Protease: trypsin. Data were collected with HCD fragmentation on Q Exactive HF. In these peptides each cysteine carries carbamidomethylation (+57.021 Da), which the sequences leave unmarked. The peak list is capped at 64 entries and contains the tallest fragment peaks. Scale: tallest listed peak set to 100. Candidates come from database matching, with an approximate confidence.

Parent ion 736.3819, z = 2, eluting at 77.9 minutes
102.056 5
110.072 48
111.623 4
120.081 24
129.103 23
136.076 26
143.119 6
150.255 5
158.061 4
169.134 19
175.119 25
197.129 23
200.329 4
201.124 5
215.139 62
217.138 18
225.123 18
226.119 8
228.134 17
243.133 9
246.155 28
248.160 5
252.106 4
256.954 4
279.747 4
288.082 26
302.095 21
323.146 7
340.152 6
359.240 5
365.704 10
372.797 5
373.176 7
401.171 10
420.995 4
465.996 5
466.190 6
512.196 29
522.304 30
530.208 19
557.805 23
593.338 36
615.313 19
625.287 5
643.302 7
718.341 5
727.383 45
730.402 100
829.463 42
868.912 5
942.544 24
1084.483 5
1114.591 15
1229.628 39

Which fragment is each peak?
175.119 is y1 | 246.155 is y2 | 359.240 is y3 | 522.304 is y4 | 593.338 is y5 | 730.402 is y6 | 365.704 is y6++ | 829.463 is y7 | 942.544 is y8 | 1114.591 is y10 | 557.805 is y10++ | 1229.628 is y11 | 615.313 is y11++ | 243.133 is b2 | 530.208 is b5 | 643.302 is b6 | 225.123 is b2-H2O | 340.152 is b3-H2O | 512.196 is b5-H2O | 625.287 is b6-H2O | 102.056 is a1 | 215.139 is a2 | 727.383 is prec-H2O++ | 288.082 is int(DGD) | 110.072 is imm H | 136.076 is imm Y

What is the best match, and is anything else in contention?
EIDGDLVHAYLAR (prob. 0.99)